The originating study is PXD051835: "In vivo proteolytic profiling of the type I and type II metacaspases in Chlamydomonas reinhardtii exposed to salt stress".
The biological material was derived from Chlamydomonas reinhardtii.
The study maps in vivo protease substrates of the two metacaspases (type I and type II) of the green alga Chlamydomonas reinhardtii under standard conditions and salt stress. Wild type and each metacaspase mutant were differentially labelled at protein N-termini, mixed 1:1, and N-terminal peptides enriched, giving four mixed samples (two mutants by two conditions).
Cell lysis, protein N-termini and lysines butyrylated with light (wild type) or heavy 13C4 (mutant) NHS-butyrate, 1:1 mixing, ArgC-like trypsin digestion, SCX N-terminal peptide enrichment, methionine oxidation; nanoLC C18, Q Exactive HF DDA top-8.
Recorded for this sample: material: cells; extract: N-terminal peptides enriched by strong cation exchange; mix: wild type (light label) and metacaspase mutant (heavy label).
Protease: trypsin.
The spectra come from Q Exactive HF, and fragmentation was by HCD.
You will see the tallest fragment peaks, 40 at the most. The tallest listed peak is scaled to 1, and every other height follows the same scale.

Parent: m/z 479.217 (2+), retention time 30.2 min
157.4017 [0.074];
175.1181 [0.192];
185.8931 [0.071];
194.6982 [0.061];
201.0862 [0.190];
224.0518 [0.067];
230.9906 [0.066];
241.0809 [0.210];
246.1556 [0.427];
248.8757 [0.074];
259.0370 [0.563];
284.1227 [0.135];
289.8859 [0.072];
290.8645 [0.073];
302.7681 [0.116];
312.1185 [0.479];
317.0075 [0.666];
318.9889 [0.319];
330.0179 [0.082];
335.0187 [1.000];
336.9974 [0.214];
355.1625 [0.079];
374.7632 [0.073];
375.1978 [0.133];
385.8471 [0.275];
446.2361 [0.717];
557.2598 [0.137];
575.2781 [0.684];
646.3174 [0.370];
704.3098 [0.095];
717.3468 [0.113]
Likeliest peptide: [Gln->pyro-Glu]-QEAAEAEAR
Certainty: very strong, 99%
Monoisotopic mass: 956.4199 Da; Explained intensity: 49%; Species: Chlamydomonas reinhardtii
Ions assigned:
- 175.1181: y1
- 246.1556: y2
- 375.1978: y3
- 446.2361: y4
- 575.2781: y5
- 646.3174: y6
- 717.3468: y7
- 241.0809: b2
- 312.1185: b3
- 557.2598: y5-18
- 224.0518: b2-17
- 284.1227: a3
- 201.0862: int(EA)